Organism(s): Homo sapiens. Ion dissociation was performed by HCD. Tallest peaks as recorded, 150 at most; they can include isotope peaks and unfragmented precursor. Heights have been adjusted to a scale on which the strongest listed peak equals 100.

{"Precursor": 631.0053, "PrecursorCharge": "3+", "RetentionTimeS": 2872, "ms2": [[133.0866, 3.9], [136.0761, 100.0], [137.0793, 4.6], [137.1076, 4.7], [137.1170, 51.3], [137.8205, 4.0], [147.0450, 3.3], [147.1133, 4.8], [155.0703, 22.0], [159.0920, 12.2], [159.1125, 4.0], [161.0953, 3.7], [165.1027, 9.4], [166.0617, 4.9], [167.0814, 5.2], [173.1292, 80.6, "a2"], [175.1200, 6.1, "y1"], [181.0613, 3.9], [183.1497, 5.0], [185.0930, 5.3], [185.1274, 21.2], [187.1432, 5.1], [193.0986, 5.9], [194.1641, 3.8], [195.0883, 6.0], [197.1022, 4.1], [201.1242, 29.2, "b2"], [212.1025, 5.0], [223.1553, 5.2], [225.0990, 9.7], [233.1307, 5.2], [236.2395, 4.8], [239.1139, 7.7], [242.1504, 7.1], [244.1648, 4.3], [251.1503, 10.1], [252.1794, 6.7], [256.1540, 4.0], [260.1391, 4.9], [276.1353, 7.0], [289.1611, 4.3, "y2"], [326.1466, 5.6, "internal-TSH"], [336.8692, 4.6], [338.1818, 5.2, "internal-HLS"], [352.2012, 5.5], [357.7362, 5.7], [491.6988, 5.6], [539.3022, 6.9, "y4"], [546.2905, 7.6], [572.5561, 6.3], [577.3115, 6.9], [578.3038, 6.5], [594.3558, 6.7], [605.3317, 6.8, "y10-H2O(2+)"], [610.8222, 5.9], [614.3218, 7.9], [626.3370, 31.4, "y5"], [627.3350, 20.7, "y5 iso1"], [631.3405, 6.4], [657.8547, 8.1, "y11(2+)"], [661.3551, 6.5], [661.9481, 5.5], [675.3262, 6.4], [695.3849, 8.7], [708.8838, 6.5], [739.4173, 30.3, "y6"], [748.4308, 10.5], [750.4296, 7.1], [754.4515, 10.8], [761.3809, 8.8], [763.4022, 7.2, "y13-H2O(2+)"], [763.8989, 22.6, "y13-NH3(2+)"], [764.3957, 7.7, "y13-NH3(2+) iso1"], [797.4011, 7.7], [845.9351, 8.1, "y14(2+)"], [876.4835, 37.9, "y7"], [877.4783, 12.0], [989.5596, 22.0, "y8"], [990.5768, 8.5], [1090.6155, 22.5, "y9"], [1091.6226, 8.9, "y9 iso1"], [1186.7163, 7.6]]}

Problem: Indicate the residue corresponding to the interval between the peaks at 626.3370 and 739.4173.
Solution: Observed 113.0803, residue mass 113.0841, matched to leucine or isoleucine (L/I).

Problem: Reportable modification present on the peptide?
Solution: Nope.

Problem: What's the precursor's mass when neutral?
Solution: The neutral mass is 1889.994 Da, from (m/z − 1.00728) × 3.

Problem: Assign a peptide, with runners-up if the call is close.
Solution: SLFQTSHTLHLSHLNR (high)

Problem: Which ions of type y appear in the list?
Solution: y1, y2, y4, y5, y6, y7, y8, y9, y11 and y14.

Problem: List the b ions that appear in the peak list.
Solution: b2.

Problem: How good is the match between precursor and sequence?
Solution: The calculated m/z equals 631.0026; accordingly, the error equals +4.2 ppm.